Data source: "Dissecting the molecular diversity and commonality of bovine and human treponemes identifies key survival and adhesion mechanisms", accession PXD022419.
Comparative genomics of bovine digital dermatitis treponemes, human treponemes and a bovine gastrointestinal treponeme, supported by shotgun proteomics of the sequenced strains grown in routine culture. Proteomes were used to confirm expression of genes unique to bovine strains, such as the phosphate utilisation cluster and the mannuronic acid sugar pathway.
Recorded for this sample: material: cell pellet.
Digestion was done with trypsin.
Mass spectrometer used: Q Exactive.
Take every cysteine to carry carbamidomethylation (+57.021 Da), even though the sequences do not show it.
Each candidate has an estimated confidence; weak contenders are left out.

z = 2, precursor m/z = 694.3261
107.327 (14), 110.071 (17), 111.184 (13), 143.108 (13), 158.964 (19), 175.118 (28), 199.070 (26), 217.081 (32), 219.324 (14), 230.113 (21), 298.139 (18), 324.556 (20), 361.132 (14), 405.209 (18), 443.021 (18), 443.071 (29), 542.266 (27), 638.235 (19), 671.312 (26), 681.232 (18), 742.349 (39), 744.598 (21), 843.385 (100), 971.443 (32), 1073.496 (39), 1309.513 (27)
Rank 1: ESVTQTAEHTER
Assignment confidence: 99%
Modified residues: none | Calculated mass: 1386.6375 Da | Precursor mass error: +0.1 ppm | Backbone bonds with an ion: 8 of 11 | From protein: Elongation factor G (fusA, A0AA87NUB7) | Order not shown by the fragments: E1-S2, V3-T4, T10-E11
Peak identities:
175.12  y(1)
405.21  y(3)
542.27  y(4)
671.31  y(5)
742.35  y(6)
843.39  y(7)
971.44  y(8)
217.08  b(2)
199.07  b(2)-H2O
298.14  b(3)-H2O
230.11  internal-TQ
110.07  imm(H)